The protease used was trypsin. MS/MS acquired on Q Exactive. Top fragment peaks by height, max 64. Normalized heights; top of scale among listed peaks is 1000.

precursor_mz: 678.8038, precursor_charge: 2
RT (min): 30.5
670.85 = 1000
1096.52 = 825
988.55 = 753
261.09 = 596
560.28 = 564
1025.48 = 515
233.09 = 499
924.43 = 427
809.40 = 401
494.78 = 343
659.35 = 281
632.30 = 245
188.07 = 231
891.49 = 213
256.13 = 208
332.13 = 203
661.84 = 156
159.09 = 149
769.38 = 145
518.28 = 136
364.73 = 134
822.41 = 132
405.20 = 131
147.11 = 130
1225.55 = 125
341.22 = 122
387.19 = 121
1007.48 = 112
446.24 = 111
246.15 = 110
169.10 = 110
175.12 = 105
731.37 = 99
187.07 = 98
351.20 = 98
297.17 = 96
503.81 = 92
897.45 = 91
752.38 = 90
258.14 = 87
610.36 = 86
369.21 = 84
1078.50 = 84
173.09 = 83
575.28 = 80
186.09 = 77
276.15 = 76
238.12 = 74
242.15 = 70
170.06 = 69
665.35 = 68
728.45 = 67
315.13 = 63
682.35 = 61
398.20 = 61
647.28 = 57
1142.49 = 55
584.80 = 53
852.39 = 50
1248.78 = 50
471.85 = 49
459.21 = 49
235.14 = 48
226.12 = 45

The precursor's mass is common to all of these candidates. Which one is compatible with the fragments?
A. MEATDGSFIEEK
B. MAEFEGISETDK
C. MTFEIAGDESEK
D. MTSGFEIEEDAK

MEATDGSFIEEK (A). The number of matched b and y ions is 13 for A, 4 for B, 4 for C and 3 for D.

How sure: firm
Annotation: 147.11 y1; 233.09 a2; 258.14 y2-H2O; 261.09 b2; 276.15 y2; 332.13 b3; 387.19 y3-H2O; 405.20 y3; 518.28 y4; 665.35 y5; 752.38 y6; 809.40 y7; 924.43 y8; 1025.48 y9; 1078.50 y10-H2O; 1096.52 y10; 1225.55 y11